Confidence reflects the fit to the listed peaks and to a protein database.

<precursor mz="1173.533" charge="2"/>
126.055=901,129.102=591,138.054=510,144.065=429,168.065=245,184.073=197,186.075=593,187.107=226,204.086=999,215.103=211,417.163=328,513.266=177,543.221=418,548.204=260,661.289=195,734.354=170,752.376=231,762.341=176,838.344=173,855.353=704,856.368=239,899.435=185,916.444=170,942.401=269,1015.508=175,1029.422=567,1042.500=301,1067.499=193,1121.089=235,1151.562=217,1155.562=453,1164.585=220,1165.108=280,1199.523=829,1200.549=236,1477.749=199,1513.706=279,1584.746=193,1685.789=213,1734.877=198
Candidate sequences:
- DVSDMLTANSLGLSSPSQHSADN - 0.99
Chemical formula: C94H152N28O40S
Theoretical neutral mass: 2345.0441 Da
Explained intensity: 38%
Cleavages seen: 11 of 22
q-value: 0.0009
Observed mass: 2345.051 Da
Ions assigned: 187.11 [a2], 215.10 [b2], 417.16 [b4], 543.22 [y5], 548.20 [b5], 661.29 [b6], 762.34 [b7], 838.34 [y8-NH3], 855.35 [y8], 942.40 [y9], 1029.42 [y10], 1199.52 [y12], 1513.71 [y15], 1584.75 [y16], 1685.79 [y17]

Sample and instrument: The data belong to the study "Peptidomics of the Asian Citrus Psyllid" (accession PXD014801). The sample under study is from Diaphorina citri. Protease: none. Run on Orbitrap Fusion Lumos.